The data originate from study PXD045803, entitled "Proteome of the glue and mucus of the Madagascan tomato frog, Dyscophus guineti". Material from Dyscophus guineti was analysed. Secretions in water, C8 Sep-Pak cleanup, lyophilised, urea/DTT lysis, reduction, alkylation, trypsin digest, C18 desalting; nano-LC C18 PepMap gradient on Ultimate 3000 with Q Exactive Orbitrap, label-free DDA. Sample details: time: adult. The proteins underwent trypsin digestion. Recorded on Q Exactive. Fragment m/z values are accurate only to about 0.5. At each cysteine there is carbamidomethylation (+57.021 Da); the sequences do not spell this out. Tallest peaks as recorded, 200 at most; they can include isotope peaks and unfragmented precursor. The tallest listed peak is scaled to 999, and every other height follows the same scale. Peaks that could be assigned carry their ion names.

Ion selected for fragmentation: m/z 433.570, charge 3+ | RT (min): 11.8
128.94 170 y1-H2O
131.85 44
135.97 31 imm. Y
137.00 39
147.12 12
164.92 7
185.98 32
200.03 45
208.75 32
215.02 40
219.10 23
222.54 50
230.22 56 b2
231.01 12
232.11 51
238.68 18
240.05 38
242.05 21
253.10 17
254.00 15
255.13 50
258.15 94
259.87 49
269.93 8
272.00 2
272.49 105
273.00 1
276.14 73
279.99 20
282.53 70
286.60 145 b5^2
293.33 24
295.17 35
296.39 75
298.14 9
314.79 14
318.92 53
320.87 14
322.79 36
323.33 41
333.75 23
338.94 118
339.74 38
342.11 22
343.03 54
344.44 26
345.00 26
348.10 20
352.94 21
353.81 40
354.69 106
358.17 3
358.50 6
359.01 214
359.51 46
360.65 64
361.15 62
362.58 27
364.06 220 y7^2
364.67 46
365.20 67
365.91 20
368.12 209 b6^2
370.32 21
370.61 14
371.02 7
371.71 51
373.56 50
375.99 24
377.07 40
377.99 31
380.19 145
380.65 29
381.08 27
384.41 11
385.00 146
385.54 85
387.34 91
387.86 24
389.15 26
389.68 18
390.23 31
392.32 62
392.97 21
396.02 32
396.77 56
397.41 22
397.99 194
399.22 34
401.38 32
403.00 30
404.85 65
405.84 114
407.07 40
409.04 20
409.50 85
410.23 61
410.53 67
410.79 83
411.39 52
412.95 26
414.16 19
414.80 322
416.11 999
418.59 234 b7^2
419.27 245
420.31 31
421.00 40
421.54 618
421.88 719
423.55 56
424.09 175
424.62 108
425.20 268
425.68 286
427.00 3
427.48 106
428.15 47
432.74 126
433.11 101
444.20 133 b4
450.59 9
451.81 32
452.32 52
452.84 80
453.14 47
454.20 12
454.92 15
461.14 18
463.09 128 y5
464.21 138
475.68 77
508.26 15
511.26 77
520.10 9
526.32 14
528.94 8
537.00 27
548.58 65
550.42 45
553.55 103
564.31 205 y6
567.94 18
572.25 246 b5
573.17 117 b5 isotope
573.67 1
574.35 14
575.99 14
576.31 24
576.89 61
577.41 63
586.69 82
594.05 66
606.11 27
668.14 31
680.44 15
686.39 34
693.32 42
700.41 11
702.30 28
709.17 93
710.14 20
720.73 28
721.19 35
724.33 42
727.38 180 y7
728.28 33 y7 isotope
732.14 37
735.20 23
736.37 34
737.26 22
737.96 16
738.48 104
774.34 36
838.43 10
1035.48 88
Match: KTTIQYTSGTAK (confident)
Mods: none
Chemical formula: C56H95N15O20
Theoretical neutral mass: 1297.6878 Da
Backbone bonds with an ion: 5 of 11
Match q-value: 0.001
Protein: PRIT domain-containing protein (A0AAU7BBB6)
Location: 2880-2891
Observed mass: 1297.688 Da
Order not shown by the fragments: K1-T2, T3-I4, S8-K12